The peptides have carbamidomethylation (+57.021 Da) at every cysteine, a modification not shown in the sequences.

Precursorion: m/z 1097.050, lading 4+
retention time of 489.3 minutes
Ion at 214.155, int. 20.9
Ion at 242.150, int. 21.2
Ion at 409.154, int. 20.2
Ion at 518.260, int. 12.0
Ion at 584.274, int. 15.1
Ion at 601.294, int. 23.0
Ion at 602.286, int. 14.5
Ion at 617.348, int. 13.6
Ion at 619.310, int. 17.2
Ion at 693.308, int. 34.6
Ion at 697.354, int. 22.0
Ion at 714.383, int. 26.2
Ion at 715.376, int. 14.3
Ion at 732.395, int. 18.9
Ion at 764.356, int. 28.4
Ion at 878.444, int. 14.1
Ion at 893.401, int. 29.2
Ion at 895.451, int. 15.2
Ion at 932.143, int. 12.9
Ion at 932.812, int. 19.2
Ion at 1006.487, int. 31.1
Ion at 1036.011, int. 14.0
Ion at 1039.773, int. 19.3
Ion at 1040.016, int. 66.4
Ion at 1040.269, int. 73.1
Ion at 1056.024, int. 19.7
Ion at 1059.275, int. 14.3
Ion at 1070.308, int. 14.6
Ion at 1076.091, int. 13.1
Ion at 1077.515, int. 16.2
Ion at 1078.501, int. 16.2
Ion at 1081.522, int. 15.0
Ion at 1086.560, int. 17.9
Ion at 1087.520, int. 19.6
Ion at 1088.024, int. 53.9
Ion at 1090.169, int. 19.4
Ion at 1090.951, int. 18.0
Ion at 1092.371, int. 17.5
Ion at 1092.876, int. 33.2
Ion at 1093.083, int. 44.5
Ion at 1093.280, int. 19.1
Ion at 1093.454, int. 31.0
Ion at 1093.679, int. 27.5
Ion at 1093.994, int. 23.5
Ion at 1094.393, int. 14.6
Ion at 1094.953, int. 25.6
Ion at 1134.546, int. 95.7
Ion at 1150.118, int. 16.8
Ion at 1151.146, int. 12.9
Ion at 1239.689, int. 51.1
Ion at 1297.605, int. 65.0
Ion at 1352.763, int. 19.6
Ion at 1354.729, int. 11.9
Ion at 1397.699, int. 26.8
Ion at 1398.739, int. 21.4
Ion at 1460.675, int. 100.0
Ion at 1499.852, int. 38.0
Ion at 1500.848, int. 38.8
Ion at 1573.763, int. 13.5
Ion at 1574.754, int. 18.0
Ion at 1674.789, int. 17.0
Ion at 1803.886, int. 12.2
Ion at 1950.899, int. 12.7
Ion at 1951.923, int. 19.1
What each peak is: 764.356 = y7, 893.401 = y8, 1006.487 = y9, 1077.515 = y10, 1134.546 = y11, 1297.605 = y12, 1460.675 = y13, 1573.763 = y14, 1674.789 = y15, 1950.899 = y17, 1397.699 = b11, 1087.520 = y19-H2O 2+, 1088.024 = y19-NH3 2+, 242.150 = int(GAL), 518.260 = int(QIFE), 1574.754 = y14 iso1
Top candidate: [Acetyl]-FILMRYPFESAEAQLLNKQIFETIYYGALEASCDLAK 0.90
Molecular formula: C202H306N46O59S2
Cleavages seen: 11 of 36
Observed mass: 4384.171 Da

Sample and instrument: Organism(s): Homo sapiens. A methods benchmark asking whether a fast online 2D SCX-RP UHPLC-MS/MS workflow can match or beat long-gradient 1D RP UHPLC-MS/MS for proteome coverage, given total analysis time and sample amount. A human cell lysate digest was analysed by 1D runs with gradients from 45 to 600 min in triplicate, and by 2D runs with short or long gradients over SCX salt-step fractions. Sample conditions: material: cell lysate tryptic digest; method: 1D RP UHPLC-MS/MS, 600 min gradient. Peptides were fragmented with HCD.